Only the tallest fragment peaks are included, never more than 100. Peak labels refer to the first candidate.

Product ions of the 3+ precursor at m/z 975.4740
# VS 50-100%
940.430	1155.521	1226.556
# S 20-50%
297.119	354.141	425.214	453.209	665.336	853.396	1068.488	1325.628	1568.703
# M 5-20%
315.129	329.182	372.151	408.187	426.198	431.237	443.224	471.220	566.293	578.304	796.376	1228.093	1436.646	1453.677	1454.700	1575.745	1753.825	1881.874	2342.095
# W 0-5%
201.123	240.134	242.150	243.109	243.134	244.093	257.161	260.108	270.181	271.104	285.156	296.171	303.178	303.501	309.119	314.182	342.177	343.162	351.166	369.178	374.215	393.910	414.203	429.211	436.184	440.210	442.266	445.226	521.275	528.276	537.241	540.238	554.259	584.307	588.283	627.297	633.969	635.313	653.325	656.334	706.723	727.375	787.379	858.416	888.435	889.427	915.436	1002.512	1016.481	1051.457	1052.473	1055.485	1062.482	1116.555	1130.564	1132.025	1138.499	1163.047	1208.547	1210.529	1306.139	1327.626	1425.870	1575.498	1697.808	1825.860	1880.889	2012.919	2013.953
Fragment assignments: y2 +QR 303.178, y3 +A 374.215, y4 +G 431.237, y5 +F 578.304, y6 +S 665.336, y7 +M 796.376, y8 +G 853.396, y9 +S 940.430, y10 +Q 1068.488, y11 +S 1155.521, y12 +A 1226.556, y13 +V 1325.628, y14 +Q 1453.677, y15 +D 1568.703, y17 +GK 1753.825, y19 +GA 1881.874, y20 +M 2012.919, b3 +EGQ 315.129, b4 +G 372.151, b5 +V 471.220, b6 +I 584.307, y4-NH3 414.203, y10-NH3 1051.457, y11-NH3 1138.499, y12-H2O 1208.547, y14-NH3 1436.646, y21-NH3++ 1062.482, b3-H2O 297.119, b4-H2O 354.141, b5-H2O 453.209, b6-H2O 566.293, b7-H2O 653.325, b15-NH3 1454.700, a5 443.224, internal IS 201.123, internal LQ 242.150, internal GQG 243.109, internal DQ 244.093, internal AGK 257.161, internal QM 260.108, internal GVI 270.181, internal QGV 285.156, internal GAGK 314.182, internal SLQ 329.182, internal GQGV 342.177, internal DQV 343.162, internal GKDQ 429.211, internal ISLQ 442.266
Putative peptide: EGQGVISLQMGAGKDQVASQSGMSFGAQR
Posterior probability: 0.99
Formula: C120H198N38O43S2; Theoretical neutral mass: 2923.3916 Da; Precursor mass error: +2.9 ppm; Intensity explained: 78%; Bond coverage: 21 of 28; Precursor neutral mass: 2923.400 Da; Residues the ladder does not order: E1-Q3, S7-Q9, G11-A12, G13-K14, Q28-R29

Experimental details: The sample material stems from Schistosoma mansoni. Conditions of this sample: material: esophageal fragment; time: adult, 45 days after mouse infection. Digestion enzyme: trypsin.